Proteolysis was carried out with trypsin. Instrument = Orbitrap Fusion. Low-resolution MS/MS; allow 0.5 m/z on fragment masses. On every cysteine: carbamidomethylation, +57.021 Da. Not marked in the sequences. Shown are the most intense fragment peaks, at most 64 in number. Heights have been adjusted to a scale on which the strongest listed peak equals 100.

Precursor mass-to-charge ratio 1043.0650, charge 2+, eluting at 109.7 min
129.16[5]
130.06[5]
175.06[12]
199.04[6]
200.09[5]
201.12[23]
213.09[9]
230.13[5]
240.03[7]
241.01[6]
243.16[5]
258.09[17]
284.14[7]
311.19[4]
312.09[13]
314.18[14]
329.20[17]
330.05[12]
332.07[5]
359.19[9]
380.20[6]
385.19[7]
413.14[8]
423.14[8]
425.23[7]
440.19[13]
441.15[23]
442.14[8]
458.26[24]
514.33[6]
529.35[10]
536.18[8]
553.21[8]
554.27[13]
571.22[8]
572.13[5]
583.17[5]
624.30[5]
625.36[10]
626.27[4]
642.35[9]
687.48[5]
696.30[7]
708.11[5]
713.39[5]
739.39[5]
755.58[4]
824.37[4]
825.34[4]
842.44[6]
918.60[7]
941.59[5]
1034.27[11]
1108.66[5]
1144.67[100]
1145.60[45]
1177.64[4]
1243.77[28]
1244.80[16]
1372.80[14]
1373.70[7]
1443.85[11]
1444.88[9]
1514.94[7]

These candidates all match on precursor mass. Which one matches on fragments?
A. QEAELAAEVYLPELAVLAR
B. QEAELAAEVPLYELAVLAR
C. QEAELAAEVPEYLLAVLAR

The answer is QEAELAAEVPEYLLAVLAR, option C. For the b and y ions, the match counts are 16 for A, 16 for B and 18 for C.

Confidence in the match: 95%
Identified fragments:
175.06,y1
230.13,a2
240.03,b2-18
258.09,b2
311.19,b3-18
312.09,b3-17
329.20,b3
359.19,y3
440.19,b4-18
441.15,b4-17
442.14,b4-17+i
458.26,y4 or b4
529.35,y5
553.21,b5-18
554.27,b5-17
571.22,b5
624.30,b6-18
625.36,b6-17 or y6-17
642.35,b6 or y6
696.30,b7-17
713.39,b7
755.58,y7
824.37,b8-18
825.34,b8-17
842.44,b8
918.60,y8
941.59,b9
1034.27,parent-18^2
1144.67,y10
1145.60,y10+i
1243.77,y11
1244.80,y11+i
1372.80,y12
1373.70,y12+i
1443.85,y13
1444.88,y13+i
1514.94,y14